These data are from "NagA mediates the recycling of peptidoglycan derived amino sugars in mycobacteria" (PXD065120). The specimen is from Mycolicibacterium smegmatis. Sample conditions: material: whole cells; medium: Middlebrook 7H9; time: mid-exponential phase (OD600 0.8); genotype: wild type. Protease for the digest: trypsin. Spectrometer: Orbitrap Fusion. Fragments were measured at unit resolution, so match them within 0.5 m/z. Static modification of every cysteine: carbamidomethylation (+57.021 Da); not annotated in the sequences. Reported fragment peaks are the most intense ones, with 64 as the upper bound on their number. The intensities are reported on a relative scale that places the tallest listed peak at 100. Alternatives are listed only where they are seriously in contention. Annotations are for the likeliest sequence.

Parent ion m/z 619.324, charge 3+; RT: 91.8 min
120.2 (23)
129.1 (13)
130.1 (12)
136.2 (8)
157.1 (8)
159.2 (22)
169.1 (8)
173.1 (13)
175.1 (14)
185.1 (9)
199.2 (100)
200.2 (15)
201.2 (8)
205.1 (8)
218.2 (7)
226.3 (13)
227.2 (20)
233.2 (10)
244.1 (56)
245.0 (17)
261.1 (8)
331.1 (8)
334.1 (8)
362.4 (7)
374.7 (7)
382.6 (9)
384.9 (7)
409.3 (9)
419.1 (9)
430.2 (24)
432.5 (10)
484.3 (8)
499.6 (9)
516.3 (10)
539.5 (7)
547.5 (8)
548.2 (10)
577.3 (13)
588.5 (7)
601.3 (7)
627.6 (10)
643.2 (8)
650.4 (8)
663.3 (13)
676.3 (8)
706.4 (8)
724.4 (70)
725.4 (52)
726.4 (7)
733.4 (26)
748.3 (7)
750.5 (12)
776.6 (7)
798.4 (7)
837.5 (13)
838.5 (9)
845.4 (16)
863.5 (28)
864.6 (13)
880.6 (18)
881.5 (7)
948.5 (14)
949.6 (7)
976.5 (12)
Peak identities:
  218.2 y2 +AK
  331.1 y3 +L
  547.5 y5 +SE
  676.3 y6 +E
  733.4 y7 +G
  880.6 y8 +F
  419.1 b3 +FDR
  516.3 b4 +P
  663.3 b5 +F
  863.5 b7 +LS
  976.5 b8 +I
  129.1 y1-H2O
  588.5 y11-H2O^2
  845.4 b7-H2O
  432.5 b7^2 or y8-NH3^2
  864.6 b7 isotope
  881.5 y8 isotope
Best match: FDRPFLSIFGESELAK (very high)
Modifications: none | Backbone bonds with an ion: 10 of 15 | Order taken from the database: F1-R3, L6-S7, S12-E13, A15-K16